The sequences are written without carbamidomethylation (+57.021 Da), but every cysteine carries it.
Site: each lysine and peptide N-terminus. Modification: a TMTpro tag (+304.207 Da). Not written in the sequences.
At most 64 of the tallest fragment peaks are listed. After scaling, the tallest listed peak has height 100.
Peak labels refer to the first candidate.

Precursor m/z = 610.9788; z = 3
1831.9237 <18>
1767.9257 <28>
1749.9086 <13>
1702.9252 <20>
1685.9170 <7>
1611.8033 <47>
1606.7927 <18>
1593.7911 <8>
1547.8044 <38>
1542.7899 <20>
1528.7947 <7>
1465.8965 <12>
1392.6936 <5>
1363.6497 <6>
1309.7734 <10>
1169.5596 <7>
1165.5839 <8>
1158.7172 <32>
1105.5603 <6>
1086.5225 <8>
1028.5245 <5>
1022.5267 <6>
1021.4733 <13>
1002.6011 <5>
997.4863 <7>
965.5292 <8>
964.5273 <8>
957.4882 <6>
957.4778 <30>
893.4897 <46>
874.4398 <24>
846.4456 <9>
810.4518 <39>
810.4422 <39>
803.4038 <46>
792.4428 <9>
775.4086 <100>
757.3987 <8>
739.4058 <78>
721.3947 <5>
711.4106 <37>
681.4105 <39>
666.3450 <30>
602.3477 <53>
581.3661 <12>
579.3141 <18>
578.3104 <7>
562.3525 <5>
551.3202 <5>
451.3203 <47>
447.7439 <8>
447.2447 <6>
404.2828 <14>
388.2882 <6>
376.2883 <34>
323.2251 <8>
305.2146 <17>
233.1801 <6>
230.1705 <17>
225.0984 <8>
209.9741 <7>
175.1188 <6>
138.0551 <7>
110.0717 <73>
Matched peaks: 451.32: y1 +K, 681.41: y3 +TE, 810.45: y4 +E, 957.49: y5 +M[+15.9949], 1028.52: y6 +A, 1165.58: y7 +H, 404.28: b1 +V, 551.32: b2 +M[+15.9949], 666.35: b3 +D, 803.40: b4 +H, 874.44: b5 +A, 1021.47: b6 +M[+15.9949], 562.35: y2-H2O, 792.44: y4-H2O, 893.49: y5-CH4SO, 964.53: y6-CH4SO, 1363.65: y9-CH4SO, 602.35: b3-CH4SO, 739.41: b4-CH4SO, 810.44: b5-CH4SO, 957.48: b6-CH4SO, 1086.52: b7-CH4SO, 376.29: a1, 775.41: a4, 846.45: a5, 110.07: immonium H, 305.21: intact tag, 965.53: y6-CH4SO M+1
Best hit: VM[+15.9949]DHAM[+15.9949]ETEK
Reliability: 0.99
Molecular formula: C64[13C]14H129N15[15N]4O26S2
Calculated mass: 1829.9149 Da
Intensity explained: 62%
Bond coverage: 8 of 9
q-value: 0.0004
Protein: Spectrin beta chain, erythrocytic-like (LOC103067093, A0A9F2WA83)
Location: 14-23
Protein's organism: Python bivittatus

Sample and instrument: Sample: Python bivittatus. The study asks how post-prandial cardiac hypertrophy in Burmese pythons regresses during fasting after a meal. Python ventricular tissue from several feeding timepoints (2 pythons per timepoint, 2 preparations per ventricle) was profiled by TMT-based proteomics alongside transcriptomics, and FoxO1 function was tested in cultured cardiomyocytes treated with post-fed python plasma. Recorded for this sample: material: heart ventricle tissue; mixed: pooled feeding timepoints (TMT multiplex). For digestion, trypsin was used. The instrument in this experiment was Q Exactive HF-X. Note that fragments of known charge are reported as if singly charged.